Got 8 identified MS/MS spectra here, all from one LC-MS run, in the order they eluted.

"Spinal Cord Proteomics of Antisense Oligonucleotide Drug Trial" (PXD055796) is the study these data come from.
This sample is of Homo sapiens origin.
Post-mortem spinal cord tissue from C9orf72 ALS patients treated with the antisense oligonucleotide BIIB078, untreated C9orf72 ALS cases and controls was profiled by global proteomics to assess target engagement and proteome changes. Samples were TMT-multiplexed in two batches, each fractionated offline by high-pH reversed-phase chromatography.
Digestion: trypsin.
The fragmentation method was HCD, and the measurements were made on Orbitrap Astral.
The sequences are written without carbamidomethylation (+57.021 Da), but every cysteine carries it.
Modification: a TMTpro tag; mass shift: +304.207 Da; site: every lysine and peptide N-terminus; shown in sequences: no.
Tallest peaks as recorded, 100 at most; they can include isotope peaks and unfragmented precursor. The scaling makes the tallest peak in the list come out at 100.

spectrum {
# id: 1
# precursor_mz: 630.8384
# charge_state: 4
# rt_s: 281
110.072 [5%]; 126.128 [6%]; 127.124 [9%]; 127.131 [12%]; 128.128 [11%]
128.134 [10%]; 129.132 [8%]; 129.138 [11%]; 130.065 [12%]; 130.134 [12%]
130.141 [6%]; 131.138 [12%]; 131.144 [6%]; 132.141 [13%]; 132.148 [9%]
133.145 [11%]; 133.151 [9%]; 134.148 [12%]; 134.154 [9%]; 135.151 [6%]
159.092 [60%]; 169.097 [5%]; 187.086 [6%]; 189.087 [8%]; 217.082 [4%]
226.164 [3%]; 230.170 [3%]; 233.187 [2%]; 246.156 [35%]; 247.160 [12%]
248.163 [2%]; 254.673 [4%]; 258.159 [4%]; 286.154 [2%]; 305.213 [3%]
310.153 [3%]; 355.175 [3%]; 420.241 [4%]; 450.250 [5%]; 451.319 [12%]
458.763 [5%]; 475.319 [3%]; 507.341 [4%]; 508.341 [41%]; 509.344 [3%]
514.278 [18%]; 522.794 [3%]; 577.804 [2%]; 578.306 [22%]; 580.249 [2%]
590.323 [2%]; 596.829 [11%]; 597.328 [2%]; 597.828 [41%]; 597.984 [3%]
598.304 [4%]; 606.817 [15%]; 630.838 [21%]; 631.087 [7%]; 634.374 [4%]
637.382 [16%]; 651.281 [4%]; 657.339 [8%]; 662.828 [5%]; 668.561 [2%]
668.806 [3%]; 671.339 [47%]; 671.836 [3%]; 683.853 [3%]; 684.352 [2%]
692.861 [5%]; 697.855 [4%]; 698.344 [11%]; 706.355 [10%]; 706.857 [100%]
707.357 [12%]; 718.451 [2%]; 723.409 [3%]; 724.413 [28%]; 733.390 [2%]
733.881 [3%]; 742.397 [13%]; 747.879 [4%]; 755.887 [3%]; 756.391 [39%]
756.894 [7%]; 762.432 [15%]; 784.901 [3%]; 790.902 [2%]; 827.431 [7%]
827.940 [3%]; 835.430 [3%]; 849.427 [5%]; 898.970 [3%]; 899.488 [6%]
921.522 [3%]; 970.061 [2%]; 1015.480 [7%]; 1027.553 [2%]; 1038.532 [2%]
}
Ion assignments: 110.072 immonium H; 126.128 reporter ion; 127.124 reporter ion; 127.131 reporter ion; 128.128 reporter ion; 128.134 reporter ion; 129.132 reporter ion; 129.138 reporter ion; 130.134 reporter ion; 130.141 reporter ion; 131.138 reporter ion; 131.144 reporter ion; 132.141 reporter ion; 132.148 reporter ion; 133.145 reporter ion; 133.151 reporter ion; 134.148 reporter ion; 134.154 reporter ion; 135.151 reporter ion; 159.092 immonium W; 189.087 SE-CO internal; 217.082 SE internal; 226.164 y1++; 254.673 y2++; 258.159 VW-CO internal; 286.154 VW internal; 305.213 cleaved tag; 420.241 b1+; 450.250 b5++; 451.319 y1+; 508.341 y2+; 509.344 y2+ M+1; 514.278 b6++; 578.306 b7++; 598.304 b8-NH3++; 606.817 b8++; 630.838 p++++; 631.087 p++++ M+1; 634.374 b3+; 637.382 y3+; 662.828 b9-NH3++; 671.339 b9++; 671.836 b9++ M+1; 697.855 b10-H2O++; 698.344 b10-NH3++; 706.857 b10++; 707.357 b10++ M+1; 724.413 y4+; 747.879 b11-NH3++; 756.391 b11++; 756.894 b11++ M+1; 762.432 b4+; 849.427 b12++; 898.970 b13++; 899.488 b5+; 1027.553 b6+
Proposed peptides:
#1 DTIQHQQGEAVWVSEGK, 0.99
Chemical formula: C98[13C]14H176N26[15N]4O35; Monoisotopic mass: 2519.3265 Da; Bonds covered: 15 of 16; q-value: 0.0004; Measured neutral mass: 2519.324 Da

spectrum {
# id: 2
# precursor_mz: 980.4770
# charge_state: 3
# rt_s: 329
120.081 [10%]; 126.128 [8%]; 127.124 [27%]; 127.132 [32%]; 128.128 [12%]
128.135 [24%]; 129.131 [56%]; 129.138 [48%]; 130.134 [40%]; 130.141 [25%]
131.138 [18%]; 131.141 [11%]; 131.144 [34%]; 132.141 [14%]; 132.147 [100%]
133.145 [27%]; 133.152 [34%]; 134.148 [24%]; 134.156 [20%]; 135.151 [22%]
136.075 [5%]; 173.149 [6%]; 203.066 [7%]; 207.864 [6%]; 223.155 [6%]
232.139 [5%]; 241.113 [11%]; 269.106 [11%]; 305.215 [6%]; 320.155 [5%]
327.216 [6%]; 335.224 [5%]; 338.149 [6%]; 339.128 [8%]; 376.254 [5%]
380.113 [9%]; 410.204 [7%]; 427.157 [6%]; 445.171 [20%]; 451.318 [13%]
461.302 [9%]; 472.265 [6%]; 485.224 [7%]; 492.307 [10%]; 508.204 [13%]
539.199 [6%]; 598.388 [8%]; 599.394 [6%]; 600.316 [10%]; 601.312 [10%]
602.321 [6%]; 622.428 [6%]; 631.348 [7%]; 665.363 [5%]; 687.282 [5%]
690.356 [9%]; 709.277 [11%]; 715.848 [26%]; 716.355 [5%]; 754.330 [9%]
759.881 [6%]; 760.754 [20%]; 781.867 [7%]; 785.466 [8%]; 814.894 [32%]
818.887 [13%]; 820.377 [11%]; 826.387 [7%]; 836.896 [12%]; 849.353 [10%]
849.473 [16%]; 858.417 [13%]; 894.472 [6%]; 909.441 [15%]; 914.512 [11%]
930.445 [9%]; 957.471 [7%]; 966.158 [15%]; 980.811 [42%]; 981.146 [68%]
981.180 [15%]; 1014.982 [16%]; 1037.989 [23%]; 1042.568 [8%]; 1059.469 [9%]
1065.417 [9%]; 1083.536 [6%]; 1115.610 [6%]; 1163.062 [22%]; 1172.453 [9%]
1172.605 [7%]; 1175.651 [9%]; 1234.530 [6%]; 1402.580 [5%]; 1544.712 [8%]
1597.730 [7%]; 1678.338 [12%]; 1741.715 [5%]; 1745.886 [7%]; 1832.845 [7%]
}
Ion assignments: 120.081 immonium F; 126.128 reporter ion; 127.124 reporter ion; 127.132 reporter ion; 128.128 reporter ion; 128.135 reporter ion; 129.131 reporter ion; 129.138 reporter ion; 130.134 reporter ion; 130.141 reporter ion; 131.138 reporter ion; 131.141 reporter ion; 131.144 reporter ion; 132.141 reporter ion; 132.147 reporter ion; 133.145 reporter ion; 133.152 reporter ion; 134.148 reporter ion; 134.156 reporter ion; 135.151 reporter ion; 305.215 cleaved tag; 451.318 y1+; 492.307 a2+; 598.388 y2+; 599.394 y2+ M+1; 715.848 b10++; 716.355 b10++ M+1; 849.473 b5+; 1042.568 y5+; 1544.712 b11-NH3+
Proposed peptides:
#1 SQLESHSDQNMHQAEEWFK, 0.90
Chemical formula: C115[13C]14H193N31[15N]4O41S; Monoisotopic mass: 2938.4165 Da; Bonds covered: 5 of 18; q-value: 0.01; Measured neutral mass: 2938.409 Da

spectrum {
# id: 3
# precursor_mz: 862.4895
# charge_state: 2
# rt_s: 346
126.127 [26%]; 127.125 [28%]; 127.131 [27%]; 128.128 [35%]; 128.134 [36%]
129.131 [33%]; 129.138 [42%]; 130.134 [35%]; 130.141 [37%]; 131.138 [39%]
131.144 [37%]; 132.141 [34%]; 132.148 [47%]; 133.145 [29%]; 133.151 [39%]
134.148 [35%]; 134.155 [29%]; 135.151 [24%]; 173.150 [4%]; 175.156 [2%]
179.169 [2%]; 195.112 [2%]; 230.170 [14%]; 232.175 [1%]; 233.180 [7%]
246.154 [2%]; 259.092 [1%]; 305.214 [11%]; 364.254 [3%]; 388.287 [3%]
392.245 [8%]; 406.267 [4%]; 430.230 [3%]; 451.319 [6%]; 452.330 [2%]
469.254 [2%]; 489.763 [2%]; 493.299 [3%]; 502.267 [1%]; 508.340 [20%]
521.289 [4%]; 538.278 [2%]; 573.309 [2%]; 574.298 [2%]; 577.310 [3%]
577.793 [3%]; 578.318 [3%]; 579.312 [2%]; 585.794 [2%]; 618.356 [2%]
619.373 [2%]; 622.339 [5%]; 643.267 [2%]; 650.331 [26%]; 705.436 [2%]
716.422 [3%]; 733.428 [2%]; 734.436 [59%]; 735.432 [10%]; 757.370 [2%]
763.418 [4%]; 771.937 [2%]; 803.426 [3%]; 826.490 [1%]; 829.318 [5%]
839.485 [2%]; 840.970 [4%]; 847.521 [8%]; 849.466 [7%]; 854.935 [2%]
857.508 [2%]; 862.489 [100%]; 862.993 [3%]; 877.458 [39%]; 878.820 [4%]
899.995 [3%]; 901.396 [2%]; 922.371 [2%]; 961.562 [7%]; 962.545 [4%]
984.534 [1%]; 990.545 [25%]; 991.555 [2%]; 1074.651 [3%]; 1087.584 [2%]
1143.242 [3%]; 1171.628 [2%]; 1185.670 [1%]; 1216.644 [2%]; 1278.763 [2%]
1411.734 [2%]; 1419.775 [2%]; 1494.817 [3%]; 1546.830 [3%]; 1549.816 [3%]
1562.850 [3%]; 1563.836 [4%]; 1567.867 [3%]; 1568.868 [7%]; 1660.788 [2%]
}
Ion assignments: 126.127 reporter ion; 127.125 reporter ion; 127.131 reporter ion; 128.128 reporter ion; 128.134 reporter ion; 129.131 reporter ion; 129.138 reporter ion; 130.134 reporter ion; 130.141 reporter ion; 131.138 reporter ion; 131.144 reporter ion; 132.141 reporter ion; 132.148 reporter ion; 133.145 reporter ion; 133.151 reporter ion; 134.148 reporter ion; 134.155 reporter ion; 135.151 reporter ion; 259.092 EE internal; 305.214 cleaved tag; 364.254 a1+; 392.245 b1+; 451.319 y1+; 493.299 a2+; 508.340 y2+; 521.289 b2+; 619.373 y3-H2O+; 622.339 a3+; 650.331 b3+; 716.422 y4-H2O+; 734.436 y4+; 763.418 b4+; 847.521 y5+; 849.466 a5+; 862.489 p++; 862.993 p++ M+1; 877.458 b5+; 961.562 y6+; 962.545 a6+; 990.545 b6+; 991.555 b6+ M+1; 1074.651 y7+; 1087.584 b7+; 1185.670 y8-H2O+; 1216.644 b8+
Proposed peptides:
#1 SEELNLPEGK, 0.99
Chemical formula: C63[13C]14H128N14[15N]4O25; Monoisotopic mass: 1722.9649 Da; Bonds covered: 9 of 9; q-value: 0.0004; Measured neutral mass: 1722.964 Da

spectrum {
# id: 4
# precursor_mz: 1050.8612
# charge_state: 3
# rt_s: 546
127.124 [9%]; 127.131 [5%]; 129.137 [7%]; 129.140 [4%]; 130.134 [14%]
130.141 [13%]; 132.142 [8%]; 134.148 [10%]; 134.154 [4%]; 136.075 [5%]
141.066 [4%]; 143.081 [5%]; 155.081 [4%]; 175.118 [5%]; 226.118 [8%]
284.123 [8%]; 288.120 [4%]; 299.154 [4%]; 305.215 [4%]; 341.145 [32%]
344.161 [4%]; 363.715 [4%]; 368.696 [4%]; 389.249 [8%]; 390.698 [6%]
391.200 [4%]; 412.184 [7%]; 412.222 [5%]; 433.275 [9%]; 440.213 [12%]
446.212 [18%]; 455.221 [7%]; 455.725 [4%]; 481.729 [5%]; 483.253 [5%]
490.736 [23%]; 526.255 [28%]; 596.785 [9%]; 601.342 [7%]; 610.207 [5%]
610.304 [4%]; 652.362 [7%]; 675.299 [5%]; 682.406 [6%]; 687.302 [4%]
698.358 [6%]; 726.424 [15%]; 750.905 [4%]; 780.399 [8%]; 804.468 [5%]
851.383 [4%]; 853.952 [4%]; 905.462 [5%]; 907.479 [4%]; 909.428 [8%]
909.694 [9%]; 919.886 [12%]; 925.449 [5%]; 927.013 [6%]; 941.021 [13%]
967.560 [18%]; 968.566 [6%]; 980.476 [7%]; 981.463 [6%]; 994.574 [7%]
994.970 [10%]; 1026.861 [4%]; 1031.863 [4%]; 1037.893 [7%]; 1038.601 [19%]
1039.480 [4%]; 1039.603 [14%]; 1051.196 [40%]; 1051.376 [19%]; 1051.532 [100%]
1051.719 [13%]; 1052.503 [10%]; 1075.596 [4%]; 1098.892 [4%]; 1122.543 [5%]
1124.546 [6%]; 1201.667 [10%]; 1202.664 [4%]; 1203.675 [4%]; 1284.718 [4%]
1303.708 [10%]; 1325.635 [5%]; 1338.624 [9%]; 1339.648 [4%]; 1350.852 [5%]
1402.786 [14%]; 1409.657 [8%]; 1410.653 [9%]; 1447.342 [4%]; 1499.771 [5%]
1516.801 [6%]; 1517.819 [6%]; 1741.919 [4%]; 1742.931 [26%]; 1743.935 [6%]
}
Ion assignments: 127.124 reporter ion; 127.131 reporter ion; 129.137 reporter ion; 129.140 reporter ion; 130.134 reporter ion; 130.141 reporter ion; 132.142 reporter ion; 134.148 reporter ion; 134.154 reporter ion; 136.075 immonium Y; 175.118 y1+; 288.120 ASE internal; 305.215 cleaved tag; 341.145 PQD internal; 363.715 y6++; 389.249 y3+; 412.184 APQD internal; 433.275 b1+; 440.213 PQDV internal; 601.342 y10++; 726.424 y6+; 780.399 b4+; 909.428 b5+; 967.560 y8+; 968.566 y8+ M+1; 980.476 b6+; 1038.601 y9+; 1039.603 y9+ M+1; 1122.543 b8+; 1201.667 y10+; 1202.664 y10+ M+1; 1203.675 y10+ M+2; 1284.718 y11-H2O+; 1338.624 b10+; 1409.657 b11+; 1410.653 b11+ M+1; 1499.771 y13-NH3+; 1516.801 y13+; 1741.919 y15+
Proposed peptides:
#1 QMDTEAAASEAPQDVTYAQLHSLTLR, 0.99
Chemical formula: C128[13C]7H217N35[15N]2O47S; Monoisotopic mass: 3149.5624 Da; Bonds covered: 14 of 25; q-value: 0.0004; Measured neutral mass: 3149.562 Da

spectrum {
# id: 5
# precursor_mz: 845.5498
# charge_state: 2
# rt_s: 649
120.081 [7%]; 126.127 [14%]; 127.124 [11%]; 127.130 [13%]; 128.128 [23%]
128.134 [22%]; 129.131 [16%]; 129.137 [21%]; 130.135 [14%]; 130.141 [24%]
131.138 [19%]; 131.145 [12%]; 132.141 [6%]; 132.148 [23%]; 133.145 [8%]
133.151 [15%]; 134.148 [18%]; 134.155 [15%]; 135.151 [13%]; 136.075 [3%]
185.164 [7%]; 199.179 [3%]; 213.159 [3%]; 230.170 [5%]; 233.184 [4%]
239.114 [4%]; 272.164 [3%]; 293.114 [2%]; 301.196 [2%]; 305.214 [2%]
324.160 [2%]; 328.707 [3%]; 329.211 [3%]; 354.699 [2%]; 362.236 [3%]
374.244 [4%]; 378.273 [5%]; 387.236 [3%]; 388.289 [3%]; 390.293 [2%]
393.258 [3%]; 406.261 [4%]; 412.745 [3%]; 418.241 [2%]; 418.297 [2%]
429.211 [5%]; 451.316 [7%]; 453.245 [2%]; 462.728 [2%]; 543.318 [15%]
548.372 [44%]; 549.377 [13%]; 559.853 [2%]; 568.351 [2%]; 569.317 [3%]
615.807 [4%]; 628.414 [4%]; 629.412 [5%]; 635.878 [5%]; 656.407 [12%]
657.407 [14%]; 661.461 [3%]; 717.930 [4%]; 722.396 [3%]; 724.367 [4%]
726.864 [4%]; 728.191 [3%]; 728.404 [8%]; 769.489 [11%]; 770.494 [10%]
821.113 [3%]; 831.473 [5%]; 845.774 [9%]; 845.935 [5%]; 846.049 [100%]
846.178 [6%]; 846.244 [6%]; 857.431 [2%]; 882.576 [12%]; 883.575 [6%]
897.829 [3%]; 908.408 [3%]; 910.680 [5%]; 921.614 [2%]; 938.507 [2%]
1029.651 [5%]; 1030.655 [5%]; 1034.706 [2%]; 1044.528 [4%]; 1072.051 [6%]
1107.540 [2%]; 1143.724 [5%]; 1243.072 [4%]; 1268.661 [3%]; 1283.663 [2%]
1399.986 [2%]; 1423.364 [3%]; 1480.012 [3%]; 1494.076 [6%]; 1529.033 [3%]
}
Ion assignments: 120.081 immonium F; 126.127 reporter ion; 127.124 reporter ion; 127.130 reporter ion; 128.128 reporter ion; 128.134 reporter ion; 129.131 reporter ion; 129.137 reporter ion; 130.135 reporter ion; 130.141 reporter ion; 131.138 reporter ion; 131.145 reporter ion; 132.141 reporter ion; 132.148 reporter ion; 133.145 reporter ion; 133.151 reporter ion; 134.148 reporter ion; 134.155 reporter ion; 135.151 reporter ion; 305.214 cleaved tag; 374.244 LLF internal; 378.273 a1+; 406.261 b1+; 451.316 y1+; 543.318 b2+; 548.372 y2+; 549.377 y2+ M+1; 628.414 a3+; 656.407 b3+; 661.461 y3+; 769.489 b4+; 770.494 b4+ M+1; 882.576 b5+; 883.575 b5+ M+1; 921.614 y5+; 1029.651 b6+; 1030.655 b6+ M+1; 1034.706 y6+
Proposed peptides:
#1 THILLFLPK, 0.99
Chemical formula: C70[13C]14H138N14[15N]4O17; Monoisotopic mass: 1689.0838 Da; Bonds covered: 8 of 8; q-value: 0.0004; Measured neutral mass: 1689.085 Da

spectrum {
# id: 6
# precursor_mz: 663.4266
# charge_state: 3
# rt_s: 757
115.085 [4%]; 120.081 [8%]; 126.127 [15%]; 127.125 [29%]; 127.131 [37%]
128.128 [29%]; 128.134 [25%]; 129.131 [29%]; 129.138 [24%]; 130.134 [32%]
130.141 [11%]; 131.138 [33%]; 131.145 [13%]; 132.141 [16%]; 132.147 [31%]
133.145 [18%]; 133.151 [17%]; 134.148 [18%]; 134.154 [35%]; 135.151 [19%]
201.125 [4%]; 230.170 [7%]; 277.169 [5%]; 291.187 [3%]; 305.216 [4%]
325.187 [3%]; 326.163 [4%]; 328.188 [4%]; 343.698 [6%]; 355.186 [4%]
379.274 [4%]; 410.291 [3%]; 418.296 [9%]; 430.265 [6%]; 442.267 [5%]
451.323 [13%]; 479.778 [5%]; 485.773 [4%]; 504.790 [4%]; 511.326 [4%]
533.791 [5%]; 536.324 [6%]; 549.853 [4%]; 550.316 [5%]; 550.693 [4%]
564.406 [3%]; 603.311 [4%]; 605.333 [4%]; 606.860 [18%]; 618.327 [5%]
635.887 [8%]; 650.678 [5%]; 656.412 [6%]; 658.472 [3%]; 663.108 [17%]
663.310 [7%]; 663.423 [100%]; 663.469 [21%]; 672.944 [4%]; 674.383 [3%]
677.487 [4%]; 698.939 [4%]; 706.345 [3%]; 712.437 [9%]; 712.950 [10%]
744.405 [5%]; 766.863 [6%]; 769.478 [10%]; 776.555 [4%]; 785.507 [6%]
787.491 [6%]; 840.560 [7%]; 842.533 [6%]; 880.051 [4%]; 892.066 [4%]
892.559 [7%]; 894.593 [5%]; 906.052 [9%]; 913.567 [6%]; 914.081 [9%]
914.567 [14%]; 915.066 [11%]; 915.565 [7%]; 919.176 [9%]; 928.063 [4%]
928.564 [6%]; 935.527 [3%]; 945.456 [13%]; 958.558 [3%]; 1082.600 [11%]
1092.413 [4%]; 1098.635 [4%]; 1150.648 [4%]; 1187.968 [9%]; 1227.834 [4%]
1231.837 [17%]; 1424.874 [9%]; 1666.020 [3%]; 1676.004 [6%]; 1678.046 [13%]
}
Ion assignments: 126.127 reporter ion; 127.125 reporter ion; 127.131 reporter ion; 128.128 reporter ion; 128.134 reporter ion; 129.131 reporter ion; 129.138 reporter ion; 130.134 reporter ion; 130.141 reporter ion; 131.138 reporter ion; 131.145 reporter ion; 132.141 reporter ion; 132.147 reporter ion; 133.145 reporter ion; 133.151 reporter ion; 134.148 reporter ion; 134.154 reporter ion; 135.151 reporter ion; 305.216 cleaved tag; 451.323 y1+; 550.316 b6++; 564.406 y2+; 605.333 b2+; 606.860 b7++; 663.423 p+++; 677.487 y3+; 712.950 b9++; 744.405 b3-NH3+; 769.478 b10++; 776.555 y4+; 785.507 y10++; 1082.600 b6-NH3+; 1227.834 y8+; 1424.874 b9+
Proposed peptides:
#1 NWRPQLLVLLK, 0.99
Chemical formula: C82[13C]14H160N20[15N]4O20; Monoisotopic mass: 1987.2592 Da; Bonds covered: 8 of 10; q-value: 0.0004; Measured neutral mass: 1987.258 Da

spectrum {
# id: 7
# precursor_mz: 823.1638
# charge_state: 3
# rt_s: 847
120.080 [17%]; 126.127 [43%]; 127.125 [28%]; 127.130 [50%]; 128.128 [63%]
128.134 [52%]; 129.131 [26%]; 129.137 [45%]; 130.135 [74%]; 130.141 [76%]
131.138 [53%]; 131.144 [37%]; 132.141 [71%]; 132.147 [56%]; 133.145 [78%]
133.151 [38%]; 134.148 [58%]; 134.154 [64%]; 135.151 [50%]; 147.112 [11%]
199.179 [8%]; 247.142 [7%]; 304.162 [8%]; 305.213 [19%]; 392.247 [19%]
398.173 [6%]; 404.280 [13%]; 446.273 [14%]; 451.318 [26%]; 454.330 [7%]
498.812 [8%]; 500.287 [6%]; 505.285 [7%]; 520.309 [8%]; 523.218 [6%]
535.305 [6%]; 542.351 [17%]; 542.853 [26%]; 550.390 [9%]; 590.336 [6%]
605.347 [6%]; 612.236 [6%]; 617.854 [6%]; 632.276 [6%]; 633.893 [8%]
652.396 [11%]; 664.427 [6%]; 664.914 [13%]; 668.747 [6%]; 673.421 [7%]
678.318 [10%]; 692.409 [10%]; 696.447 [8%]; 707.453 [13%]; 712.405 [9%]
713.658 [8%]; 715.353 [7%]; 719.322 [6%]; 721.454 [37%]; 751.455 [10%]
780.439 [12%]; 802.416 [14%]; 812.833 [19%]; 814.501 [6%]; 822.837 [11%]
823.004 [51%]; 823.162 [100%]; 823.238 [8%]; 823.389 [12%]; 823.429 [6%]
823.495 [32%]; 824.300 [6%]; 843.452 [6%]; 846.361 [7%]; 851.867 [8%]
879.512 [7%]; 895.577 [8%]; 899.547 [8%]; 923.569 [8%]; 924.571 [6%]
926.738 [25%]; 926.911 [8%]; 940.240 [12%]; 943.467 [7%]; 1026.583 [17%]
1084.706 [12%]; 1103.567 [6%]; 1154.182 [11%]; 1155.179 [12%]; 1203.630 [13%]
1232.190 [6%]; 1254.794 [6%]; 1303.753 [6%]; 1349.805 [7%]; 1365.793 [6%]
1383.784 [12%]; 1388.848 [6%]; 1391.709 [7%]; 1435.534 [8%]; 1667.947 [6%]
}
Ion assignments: 120.080 immonium F; 126.127 reporter ion; 127.125 reporter ion; 127.130 reporter ion; 128.128 reporter ion; 128.134 reporter ion; 129.131 reporter ion; 129.137 reporter ion; 130.135 reporter ion; 130.141 reporter ion; 131.138 reporter ion; 131.144 reporter ion; 132.141 reporter ion; 132.147 reporter ion; 133.145 reporter ion; 133.151 reporter ion; 134.148 reporter ion; 134.154 reporter ion; 135.151 reporter ion; 305.213 cleaved tag; 392.247 b1+; 451.318 y1+; 505.285 y6-NH3++; 542.853 b4++; 550.390 y2+; 652.396 b3+; 664.914 b6++; 692.409 y9++; 721.454 b7++; 780.439 y4+; 823.162 p+++; 879.512 y5+; 899.547 y10-H2O++; 1026.583 y6+; 1084.706 b4+; 1365.793 y9-H2O+; 1383.784 y9+
Proposed peptides:
#1 SIFKPFIFVDDVK, 0.99
Chemical formula: C101[13C]21H190N18[15N]6O28; Monoisotopic mass: 2466.4708 Da; Bonds covered: 9 of 12; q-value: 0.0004; Measured neutral mass: 2466.470 Da

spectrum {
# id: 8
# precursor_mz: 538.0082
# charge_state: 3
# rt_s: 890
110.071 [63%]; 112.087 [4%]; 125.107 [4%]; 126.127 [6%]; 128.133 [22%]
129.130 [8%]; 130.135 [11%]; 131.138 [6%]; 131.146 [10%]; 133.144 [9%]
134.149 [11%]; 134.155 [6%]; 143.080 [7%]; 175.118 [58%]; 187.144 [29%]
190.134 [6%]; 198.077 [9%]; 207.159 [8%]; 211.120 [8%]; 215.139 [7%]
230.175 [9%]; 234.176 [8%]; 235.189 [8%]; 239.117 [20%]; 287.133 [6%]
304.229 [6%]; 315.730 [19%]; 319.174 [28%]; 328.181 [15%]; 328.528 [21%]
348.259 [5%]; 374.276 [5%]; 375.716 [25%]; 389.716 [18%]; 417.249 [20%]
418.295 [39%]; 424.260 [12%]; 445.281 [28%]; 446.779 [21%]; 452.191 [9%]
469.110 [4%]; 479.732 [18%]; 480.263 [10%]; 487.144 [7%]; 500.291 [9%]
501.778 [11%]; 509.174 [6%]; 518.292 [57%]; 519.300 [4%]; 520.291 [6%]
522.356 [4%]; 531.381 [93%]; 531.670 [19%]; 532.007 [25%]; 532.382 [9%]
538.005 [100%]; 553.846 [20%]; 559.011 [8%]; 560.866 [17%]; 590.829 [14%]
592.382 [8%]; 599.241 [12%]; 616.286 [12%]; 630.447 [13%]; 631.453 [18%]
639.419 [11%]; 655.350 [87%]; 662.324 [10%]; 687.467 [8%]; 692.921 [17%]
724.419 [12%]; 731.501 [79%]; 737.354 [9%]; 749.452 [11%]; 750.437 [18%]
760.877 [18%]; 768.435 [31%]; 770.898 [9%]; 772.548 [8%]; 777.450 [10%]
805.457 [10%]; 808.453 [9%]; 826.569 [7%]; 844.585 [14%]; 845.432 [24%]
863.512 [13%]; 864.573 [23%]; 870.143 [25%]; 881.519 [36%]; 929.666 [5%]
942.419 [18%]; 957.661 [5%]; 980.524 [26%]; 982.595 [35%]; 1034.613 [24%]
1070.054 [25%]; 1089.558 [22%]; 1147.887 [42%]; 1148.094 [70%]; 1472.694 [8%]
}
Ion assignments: 110.071 immonium H; 112.087 immonium R-NH3; 126.127 reporter ion; 128.133 reporter ion; 129.130 reporter ion; 130.135 reporter ion; 131.138 reporter ion; 131.146 reporter ion; 133.144 reporter ion; 134.149 reporter ion; 134.155 reporter ion; 175.118 y1+; 187.144 TL-CO internal; 215.139 TL internal; 287.133 y2-NH3+; 319.174 y5-H2O++; 328.181 y5++; 375.716 y6-H2O++; 417.249 y3+; 418.295 b1+; 500.291 y4-H2O+; 518.292 y4+; 519.300 y4+ M+1; 531.381 b2+; 532.007 p-H2O+++; 532.382 b2+ M+1; 538.005 p+++; 630.447 b3+; 655.350 y5+; 731.501 b4+; 750.437 y6-H2O+; 768.435 y6+; 826.569 b5-H2O+; 844.585 b5+; 863.512 y7-H2O+; 881.519 y7+; 929.666 a6+; 957.661 b6+
Proposed peptides:
#1 ILVTLLHTLER, 0.99
Chemical formula: C68[13C]7H131N17[15N]2O19; Monoisotopic mass: 1611.0044 Da; Bonds covered: 9 of 10; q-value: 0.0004; Measured neutral mass: 1611.003 Da